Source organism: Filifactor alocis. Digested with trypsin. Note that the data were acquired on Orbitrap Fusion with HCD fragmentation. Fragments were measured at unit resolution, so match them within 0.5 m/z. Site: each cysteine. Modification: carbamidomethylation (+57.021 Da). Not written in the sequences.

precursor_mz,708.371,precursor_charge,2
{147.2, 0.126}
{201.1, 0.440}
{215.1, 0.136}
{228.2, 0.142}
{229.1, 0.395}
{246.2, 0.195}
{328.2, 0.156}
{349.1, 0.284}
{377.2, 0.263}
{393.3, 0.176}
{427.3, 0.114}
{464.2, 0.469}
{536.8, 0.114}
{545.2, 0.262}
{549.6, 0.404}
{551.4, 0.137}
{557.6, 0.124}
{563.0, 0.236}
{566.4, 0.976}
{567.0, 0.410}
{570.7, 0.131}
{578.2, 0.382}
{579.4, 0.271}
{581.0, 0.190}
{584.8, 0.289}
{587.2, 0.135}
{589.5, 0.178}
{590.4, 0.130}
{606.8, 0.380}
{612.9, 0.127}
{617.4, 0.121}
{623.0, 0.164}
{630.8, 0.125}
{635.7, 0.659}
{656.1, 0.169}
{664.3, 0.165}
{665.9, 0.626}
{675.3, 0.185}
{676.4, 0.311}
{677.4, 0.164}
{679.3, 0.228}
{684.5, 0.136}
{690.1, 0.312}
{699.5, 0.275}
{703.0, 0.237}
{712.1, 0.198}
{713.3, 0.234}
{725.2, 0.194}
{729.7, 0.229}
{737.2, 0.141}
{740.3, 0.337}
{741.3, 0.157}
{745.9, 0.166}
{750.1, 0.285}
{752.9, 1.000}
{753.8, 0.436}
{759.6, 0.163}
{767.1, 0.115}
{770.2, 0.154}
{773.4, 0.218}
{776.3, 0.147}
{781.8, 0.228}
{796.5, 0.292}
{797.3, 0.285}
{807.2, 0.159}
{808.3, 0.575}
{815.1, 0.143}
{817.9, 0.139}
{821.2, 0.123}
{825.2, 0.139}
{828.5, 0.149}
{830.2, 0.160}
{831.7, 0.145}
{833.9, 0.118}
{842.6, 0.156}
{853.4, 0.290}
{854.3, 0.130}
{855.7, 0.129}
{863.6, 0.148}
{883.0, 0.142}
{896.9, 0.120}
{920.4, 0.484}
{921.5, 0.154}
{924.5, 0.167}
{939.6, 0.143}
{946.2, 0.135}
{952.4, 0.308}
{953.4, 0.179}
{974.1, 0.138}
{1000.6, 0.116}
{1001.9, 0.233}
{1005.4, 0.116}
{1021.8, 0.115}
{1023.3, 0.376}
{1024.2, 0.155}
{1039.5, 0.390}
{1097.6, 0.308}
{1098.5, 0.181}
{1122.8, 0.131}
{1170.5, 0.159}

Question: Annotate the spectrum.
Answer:
246.2	y2 +VK
393.3	y3 +F
464.2	y4 +A
740.3	y6 +FE
853.4	y7 +L
427.3	y7++
952.4	y8 +V
1039.5	y9 +S
377.2	b3 +[Gln->pyro-Glu]-QQH
563.0	b5 +SV
676.4	b6 +L
1023.3	b9 +FEA
1170.5	b10 +F
229.1	y2-NH3
545.2	b5-H2O
1005.4	b9-H2O
349.1	a3
699.5	prec-H2O++
677.4	b6 iso1
741.3	y6 iso1
854.3	y7 iso1
953.4	y8 iso1
1024.2	b9 iso1

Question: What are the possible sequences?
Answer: [Gln->pyro-Glu]-QQHSVLFEAFVK [secure, 99%]

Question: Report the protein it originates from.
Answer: Acetylglutamate kinase (argB, D6GTX9), residues 264 to 275.

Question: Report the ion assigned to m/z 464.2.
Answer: What appears at m/z 464.2 is y4, namely the last 4 residues (AFVK), charge 1+.